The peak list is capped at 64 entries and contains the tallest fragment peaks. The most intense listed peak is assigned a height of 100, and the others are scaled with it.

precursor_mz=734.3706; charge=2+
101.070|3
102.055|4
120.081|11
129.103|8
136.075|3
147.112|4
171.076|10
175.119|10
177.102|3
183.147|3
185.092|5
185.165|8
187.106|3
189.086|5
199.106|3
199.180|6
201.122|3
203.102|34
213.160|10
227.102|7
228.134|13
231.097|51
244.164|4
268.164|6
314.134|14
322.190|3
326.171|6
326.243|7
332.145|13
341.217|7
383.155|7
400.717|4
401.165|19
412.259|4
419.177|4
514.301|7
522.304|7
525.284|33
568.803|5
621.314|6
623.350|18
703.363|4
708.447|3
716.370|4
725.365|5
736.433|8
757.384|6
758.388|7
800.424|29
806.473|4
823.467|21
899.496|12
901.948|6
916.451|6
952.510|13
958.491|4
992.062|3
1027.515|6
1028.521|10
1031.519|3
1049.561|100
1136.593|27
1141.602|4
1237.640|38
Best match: TETSPESITSLFR [99%]
PTMs: none
Chemical formula: C63H102N16O24
Precursor error: +0.9 ppm
Matched intensity: 67%
Backbone bonds with an ion: 10 of 12
Order taken from the database: T1-E2, S10-L11
Peak labels: 175.119 = y1, 322.190 = y2, 522.304 = y4, 623.350 = y5, 736.433 = y6, 823.467 = y7, 952.510 = y8, 1049.561 = y9, 525.284 = y9++, 1136.593 = y10, 568.803 = y10++, 1237.640 = y11, 231.097 = b2, 332.145 = b3, 419.177 = b4, 314.134 = b3-H2O, 401.165 = b4-H2O, 203.102 = a2, 725.365 = parent-H2O++, 171.076 = int(TS-H2O), 185.092 = int(SP), 189.086 = int(TS), 199.106 = int(PE-CO), 201.122 = int(SI), 227.102 = int(PE), 102.055 = E immonium, 120.081 = F immonium
Looks chimeric with: VILIGNVGADPEIR, charge 2, m/z 733.42; its peaks: 213.160 = b2, 326.243 = b3, 514.301 = y4, 757.384 = y7, 1027.515 = y10

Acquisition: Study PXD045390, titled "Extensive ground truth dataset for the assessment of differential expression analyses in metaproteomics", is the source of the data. The digestion used trypsin. Mass spectrometer: Orbitrap Exploris 480. Fragmentation method: HCD.